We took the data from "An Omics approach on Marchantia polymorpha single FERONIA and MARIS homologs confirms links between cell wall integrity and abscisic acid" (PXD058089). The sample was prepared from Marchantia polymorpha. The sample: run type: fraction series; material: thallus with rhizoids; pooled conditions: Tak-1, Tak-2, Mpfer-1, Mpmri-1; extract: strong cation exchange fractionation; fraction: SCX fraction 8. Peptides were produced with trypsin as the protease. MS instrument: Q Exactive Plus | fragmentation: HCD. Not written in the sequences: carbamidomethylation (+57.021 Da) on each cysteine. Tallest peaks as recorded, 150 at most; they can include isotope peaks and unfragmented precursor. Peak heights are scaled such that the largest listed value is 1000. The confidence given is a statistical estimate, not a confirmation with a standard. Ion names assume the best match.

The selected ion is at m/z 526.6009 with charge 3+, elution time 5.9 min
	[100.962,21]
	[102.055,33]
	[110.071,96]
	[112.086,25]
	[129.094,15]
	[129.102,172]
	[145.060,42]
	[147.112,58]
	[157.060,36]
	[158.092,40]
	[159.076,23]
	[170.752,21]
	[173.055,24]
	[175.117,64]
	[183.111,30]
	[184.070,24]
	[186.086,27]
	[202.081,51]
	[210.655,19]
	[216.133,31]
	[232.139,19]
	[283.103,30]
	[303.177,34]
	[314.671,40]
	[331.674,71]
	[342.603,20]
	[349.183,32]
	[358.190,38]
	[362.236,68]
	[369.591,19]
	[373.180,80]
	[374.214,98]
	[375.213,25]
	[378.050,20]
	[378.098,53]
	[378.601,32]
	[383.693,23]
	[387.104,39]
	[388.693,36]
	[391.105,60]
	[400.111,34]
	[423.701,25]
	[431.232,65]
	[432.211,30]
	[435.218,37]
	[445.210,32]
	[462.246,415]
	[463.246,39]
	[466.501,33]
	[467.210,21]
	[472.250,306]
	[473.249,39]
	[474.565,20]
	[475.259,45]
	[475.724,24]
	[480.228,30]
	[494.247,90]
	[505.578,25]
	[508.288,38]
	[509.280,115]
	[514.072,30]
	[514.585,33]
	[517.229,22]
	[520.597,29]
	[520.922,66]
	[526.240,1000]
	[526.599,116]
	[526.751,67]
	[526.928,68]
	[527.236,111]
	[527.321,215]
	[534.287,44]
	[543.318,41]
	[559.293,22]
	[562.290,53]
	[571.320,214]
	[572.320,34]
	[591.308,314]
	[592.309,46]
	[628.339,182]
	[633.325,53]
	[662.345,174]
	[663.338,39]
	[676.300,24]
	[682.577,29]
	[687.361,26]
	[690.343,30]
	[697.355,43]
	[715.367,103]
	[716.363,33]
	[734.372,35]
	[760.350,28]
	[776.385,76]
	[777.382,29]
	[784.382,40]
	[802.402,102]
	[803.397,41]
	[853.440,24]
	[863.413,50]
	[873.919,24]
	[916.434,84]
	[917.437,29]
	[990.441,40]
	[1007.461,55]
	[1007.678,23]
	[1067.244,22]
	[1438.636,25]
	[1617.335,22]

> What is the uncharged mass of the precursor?
1576.781 Da, from (m/z − 1.00728) × 3.

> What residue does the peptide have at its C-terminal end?
Lysine (K)

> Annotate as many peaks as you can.
E immonium 102.055, R-NH3 immonium 112.086, y1-H2O 129.102, int. GS 145.060, y1 147.112, int. NA-CO 158.092, int. GD 173.055, int. SN-H2O 184.070, int. NA 186.086, int. SN 202.081, int. SK 216.133, b6++ 314.671, y7++ 331.674, b7-H2O++ 349.183, b7++ 358.190, y3 362.236, b3 373.180, y8++ 388.693, y9-NH3++ 423.701, y9++ 432.211, y10-NH3++ 467.210, b4 472.250, b4 isotope 473.249, y15+++ 474.565, y10++ 475.724, b10++ 494.247, prec-H2O+++ 520.597, prec-NH3+++ 520.922, prec+++ 526.599, y5 534.287, a5 543.318, b5 571.320, b5 isotope 572.320, y6 591.308, y6 isotope 592.309, b6 628.339, y7 662.345, b7-H2O 697.355, b7 715.367, y8 776.385, y8 isotope 777.382, b8-H2O 784.382, b8 802.402, y9 863.413, b9 916.434, b9 isotope 917.437, y11-NH3 990.441, y11 1007.461

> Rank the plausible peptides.
RSEVVGSSNAGGDSKK
Reliability: 99%